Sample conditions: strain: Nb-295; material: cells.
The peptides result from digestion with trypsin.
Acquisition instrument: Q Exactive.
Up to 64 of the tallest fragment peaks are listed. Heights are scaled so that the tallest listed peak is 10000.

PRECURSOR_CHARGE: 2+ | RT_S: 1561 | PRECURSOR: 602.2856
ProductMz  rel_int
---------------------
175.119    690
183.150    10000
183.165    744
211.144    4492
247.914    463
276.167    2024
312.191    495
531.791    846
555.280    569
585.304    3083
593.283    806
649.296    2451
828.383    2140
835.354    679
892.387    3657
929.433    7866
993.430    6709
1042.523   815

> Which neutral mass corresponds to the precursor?
1202.557 Da. Working: subtract the proton mass 1.00728 from the m/z, then multiply by 2.

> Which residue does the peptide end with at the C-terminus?
Arginine, R.

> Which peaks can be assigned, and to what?
| m/z | ion |
|---|---|
| 175.119 | y1 |
| 276.167 | y2 |
| 649.296 | y5 |
| 835.354 | y7 |
| 892.387 | y8 |
| 993.430 | y9 |
| 211.144 | b2 |
| 312.191 | b3 |
| 555.280 | b6 |
| 828.383 | y8-CH4SO |
| 929.433 | y9-CH4SO |
| 1042.523 | y10-CH4SO |
| 183.150 | a2 |
| 593.283 | precursor-H2O(2+) |

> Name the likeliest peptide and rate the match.
1) PLTGGEPM[+15.9949]ETR, 0.90
2) PLTGGEP[+15.9949]METR, 0.10
The site of the modification is ambiguous.

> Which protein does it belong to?
Putative Nitrite oxidoreductase, beta subunit (NITMOv2_4027, A0A0K2GHK9, Nitrospira moscoviensis), residues 258 to 268; the same sequence is also encoded elsewhere (other genes: 8).

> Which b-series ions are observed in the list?
b2, b3 and b6.